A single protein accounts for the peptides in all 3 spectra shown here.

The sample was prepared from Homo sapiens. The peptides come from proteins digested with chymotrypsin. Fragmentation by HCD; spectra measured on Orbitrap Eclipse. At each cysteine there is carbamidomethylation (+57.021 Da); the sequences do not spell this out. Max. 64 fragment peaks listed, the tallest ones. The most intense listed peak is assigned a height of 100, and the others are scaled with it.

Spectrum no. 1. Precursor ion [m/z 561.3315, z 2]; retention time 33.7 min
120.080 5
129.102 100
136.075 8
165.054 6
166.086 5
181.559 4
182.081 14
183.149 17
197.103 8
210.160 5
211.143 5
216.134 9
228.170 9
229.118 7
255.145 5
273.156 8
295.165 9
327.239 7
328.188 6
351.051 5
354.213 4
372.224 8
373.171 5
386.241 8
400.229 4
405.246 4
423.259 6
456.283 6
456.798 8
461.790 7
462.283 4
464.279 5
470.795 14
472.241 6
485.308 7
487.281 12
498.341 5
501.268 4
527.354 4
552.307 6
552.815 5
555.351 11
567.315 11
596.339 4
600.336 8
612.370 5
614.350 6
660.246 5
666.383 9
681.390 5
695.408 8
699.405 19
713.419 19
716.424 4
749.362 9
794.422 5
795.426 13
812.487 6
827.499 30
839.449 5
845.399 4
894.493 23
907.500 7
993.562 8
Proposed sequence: KVVEVGSKIY
Posterior probability: 99%
Not ruled out: none close
Matched peaks: imm Y = 136.08, y1 = 182.08, b2-H2O = 210.16, b2-NH3 = 211.14, b2 = 228.17, GSK-H2O internal = 255.15, GSK internal = 273.16, y2 = 295.17, b3 = 327.24, VVE internal = 328.19, VGSK internal = 372.22, EVGS internal = 373.17, GSKI internal = 386.24, b8-H2O++ = 405.25, y3 = 423.26, b4 = 456.28, b9-H2O++ = 461.79, b9-NH3++ = 462.28, b9++ = 470.80, a5 = 527.35, p-NH3++ = 552.82, b5 = 555.35, y5 = 567.32, b6 = 612.37, y6 = 666.38, b7-H2O = 681.39, b7 = 699.41, y7 = 795.43, b8 = 827.50, y8 = 894.49, y9 = 993.56

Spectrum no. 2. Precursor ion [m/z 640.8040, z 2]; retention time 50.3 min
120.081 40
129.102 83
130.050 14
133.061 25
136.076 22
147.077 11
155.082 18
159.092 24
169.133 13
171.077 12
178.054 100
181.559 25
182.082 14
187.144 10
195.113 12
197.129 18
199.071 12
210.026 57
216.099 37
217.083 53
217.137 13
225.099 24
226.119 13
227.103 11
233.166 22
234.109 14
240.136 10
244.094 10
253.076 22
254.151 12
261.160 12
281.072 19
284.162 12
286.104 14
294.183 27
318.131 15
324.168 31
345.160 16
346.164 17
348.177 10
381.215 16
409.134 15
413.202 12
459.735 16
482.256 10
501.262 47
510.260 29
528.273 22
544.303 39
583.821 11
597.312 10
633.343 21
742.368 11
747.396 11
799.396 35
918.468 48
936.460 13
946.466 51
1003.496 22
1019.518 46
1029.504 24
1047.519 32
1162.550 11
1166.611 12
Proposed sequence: TGWRPGSGFTNT
Posterior probability: 99%
Not ruled out: none close
Matched peaks: imm F = 120.08, imm W = 159.09, y2-H2O = 216.10, y2-NH3 = 217.08, y2 = 234.11, y3-NH3 = 318.13, b3 = 345.16, y9-H2O++ = 459.74, b4 = 501.26, b7 = 742.37, b8 = 799.40, y9-H2O = 918.47, y9 = 936.46, b9 = 946.47, a10 = 1019.52, b10-H2O = 1029.50, b10 = 1047.52, y11-NH3 = 1162.55

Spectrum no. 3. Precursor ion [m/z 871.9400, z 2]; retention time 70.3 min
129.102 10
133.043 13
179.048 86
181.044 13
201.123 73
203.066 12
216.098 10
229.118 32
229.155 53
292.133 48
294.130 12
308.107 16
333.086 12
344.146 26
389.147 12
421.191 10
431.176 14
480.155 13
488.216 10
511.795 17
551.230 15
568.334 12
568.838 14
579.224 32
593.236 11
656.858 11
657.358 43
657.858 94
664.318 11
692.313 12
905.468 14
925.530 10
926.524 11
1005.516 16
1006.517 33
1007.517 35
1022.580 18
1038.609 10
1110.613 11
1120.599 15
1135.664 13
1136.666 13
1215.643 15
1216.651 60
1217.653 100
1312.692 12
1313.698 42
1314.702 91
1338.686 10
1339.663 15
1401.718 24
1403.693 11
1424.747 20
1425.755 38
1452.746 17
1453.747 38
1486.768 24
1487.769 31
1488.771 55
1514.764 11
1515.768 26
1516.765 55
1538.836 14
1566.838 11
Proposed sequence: DIDSPPITARNTGIIC
Posterior probability: 99%
Not ruled out: none close
Matched peaks: imm C(cam) = 133.04, y1 = 179.05, a2 = 201.12, b2 = 229.12, y2 = 292.13, b3 = 344.15, b4 = 431.18, y12++ = 656.86, y9 = 1005.52, y11 = 1215.64, y14 = 1514.76

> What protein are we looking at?
Pyruvate kinase PKM (PKM, P14618).

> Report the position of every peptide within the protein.
DIDSPPITARNTGIIC (34-49), KVVEVGSKIY (166-175), TGWRPGSGFTNT (513-524).

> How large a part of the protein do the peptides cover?
7% coverage, from 38 of 531 residues.